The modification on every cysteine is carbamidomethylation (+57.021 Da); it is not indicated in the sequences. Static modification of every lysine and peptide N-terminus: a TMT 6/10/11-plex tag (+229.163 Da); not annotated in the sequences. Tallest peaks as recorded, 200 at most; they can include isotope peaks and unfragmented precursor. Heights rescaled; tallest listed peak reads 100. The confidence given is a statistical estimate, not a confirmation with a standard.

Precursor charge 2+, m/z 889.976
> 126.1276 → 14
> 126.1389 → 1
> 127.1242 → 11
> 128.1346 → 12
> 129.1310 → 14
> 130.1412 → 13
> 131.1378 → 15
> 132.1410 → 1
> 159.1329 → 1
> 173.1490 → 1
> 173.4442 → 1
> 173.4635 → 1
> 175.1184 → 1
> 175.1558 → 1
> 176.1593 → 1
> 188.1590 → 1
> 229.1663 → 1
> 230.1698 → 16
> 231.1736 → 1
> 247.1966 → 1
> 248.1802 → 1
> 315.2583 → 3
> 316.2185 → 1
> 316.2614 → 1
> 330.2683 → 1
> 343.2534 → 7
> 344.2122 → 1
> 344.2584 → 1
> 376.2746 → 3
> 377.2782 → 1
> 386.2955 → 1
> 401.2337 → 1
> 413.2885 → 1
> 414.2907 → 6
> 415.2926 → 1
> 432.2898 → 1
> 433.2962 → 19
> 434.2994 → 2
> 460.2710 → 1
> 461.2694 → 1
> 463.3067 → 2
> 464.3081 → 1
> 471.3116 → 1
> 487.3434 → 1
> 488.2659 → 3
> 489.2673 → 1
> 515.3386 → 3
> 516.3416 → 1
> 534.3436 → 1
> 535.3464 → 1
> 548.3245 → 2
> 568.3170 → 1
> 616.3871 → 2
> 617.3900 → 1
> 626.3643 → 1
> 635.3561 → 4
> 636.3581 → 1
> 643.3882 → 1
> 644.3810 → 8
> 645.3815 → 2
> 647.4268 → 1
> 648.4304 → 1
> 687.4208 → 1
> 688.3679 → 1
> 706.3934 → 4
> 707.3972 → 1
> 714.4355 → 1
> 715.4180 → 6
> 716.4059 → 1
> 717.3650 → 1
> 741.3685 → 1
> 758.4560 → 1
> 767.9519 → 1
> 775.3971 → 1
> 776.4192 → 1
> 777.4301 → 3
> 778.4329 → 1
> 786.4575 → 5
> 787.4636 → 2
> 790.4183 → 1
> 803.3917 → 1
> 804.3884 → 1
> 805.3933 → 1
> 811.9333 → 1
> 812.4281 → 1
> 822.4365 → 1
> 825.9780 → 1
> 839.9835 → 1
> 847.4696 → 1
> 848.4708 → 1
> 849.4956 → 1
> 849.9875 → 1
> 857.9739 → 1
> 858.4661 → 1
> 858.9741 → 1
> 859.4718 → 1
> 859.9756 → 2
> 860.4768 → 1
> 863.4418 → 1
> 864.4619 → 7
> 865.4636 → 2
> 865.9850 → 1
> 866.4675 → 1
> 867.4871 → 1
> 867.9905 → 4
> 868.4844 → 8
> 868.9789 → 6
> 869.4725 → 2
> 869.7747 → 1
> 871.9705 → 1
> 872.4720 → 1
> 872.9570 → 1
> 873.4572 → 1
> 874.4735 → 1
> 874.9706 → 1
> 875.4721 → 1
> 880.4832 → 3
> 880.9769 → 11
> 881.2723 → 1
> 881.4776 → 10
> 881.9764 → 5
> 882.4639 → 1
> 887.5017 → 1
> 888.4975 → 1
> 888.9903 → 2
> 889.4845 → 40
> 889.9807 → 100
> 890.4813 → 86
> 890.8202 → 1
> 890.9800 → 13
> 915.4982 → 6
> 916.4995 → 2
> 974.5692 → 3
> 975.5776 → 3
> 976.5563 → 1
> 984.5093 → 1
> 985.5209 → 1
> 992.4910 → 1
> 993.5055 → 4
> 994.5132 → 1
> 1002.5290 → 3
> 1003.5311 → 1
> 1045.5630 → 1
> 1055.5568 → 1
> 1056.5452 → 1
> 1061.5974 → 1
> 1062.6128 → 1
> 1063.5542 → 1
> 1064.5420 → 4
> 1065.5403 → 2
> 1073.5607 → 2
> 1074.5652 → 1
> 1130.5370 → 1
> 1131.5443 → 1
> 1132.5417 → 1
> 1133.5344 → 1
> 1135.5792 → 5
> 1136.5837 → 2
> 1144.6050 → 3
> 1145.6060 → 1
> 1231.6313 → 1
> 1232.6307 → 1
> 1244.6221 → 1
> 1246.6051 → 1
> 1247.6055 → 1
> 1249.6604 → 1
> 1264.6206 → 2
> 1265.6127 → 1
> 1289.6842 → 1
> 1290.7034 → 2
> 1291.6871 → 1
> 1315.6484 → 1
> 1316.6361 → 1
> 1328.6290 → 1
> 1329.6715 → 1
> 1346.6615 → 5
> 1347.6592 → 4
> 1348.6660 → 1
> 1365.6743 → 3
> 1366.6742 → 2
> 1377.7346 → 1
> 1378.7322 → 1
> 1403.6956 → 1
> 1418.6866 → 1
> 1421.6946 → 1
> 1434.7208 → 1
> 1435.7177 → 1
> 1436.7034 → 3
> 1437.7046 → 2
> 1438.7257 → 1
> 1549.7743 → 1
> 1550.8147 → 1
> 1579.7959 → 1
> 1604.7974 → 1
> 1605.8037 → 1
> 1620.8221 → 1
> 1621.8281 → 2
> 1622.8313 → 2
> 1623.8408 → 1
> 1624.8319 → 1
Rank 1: LATEAAESAASDGK
Match probability: 0.99
Molecular formula: C69[13C]8H129N17[15N]2O28
Fragment assignments:
126.1276 → reporter
127.1242 → reporter
128.1346 → reporter
129.1310 → reporter
130.1412 → reporter
131.1378 → reporter
132.1410 → reporter iso1
230.1698 → intact tag
231.1736 → intact tag iso1
315.2583 → a1
316.2614 → a1 iso1
343.2534 → b1
344.2584 → b1 iso1
376.2746 → y1
377.2782 → y1 iso1
386.2955 → a2
414.2907 → b2
415.2926 → b2 iso1
433.2962 → y2
434.2994 → y2 iso1
487.3434 → a3
515.3386 → b3
516.3416 → b3 iso1
548.3245 → y3
616.3871 → a4
617.3900 → a4 iso1
626.3643 → b4-H2O
635.3561 → y4
636.3581 → y4 iso1
644.3810 → b4
645.3815 → b4 iso1
687.4208 → a5
706.3934 → y5
707.3972 → y5 iso1
715.4180 → b5
758.4560 → a6
777.4301 → y6
778.4329 → y6 iso1
786.4575 → b6
787.4636 → b6 iso1
864.4619 → y7
865.4636 → y7 iso1
866.4675 → y7 iso2
880.9769 → p-H2O(2+)
881.4776 → p-H2O(2+) iso1
881.9764 → p-H2O(2+) iso2
887.5017 → a7
888.4975 → a7 iso1
889.9807 → p(2+)
890.4813 → p(2+) iso1
890.9800 → p(2+) iso2
915.4982 → b7
916.4995 → b7 iso1
993.5055 → y8
994.5132 → y8 iso1
1002.5290 → b8
1003.5311 → b8 iso1
1055.5568 → b9-H2O
1064.5420 → y9
1065.5403 → y9 iso1
1073.5607 → b9
1074.5652 → b9 iso1
1135.5792 → y10
1136.5837 → y10 iso1
1144.6050 → b10
1145.6060 → b10 iso1
1231.6313 → b11
1232.6307 → b11 iso1
1246.6051 → y11-H2O
1247.6055 → y11-H2O iso1
1264.6206 → y11
1346.6615 → b12
1347.6592 → b12 iso1
1348.6660 → b12 iso2
1365.6743 → y12
1366.6742 → y12 iso1
1403.6956 → b13
1418.6866 → y13-H2O
1436.7034 → y13
1437.7046 → y13 iso1
Apparently also in the isolation window: NGSPMSPTEIASK, 2+, precursor 888.98. Ions: b2 401.2337, y2 463.3067, b3 488.2659, y3 534.3436, y4 647.4268, b6 803.3917, y7 974.5692, y8 1061.5974, b9 1130.5370

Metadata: Species: Arabidopsis thaliana. Experimental condition: material: seedling. Enzyme used for proteolysis: trypsin. Mass spectrometer: Q Exactive. Fragmentation method: HCD.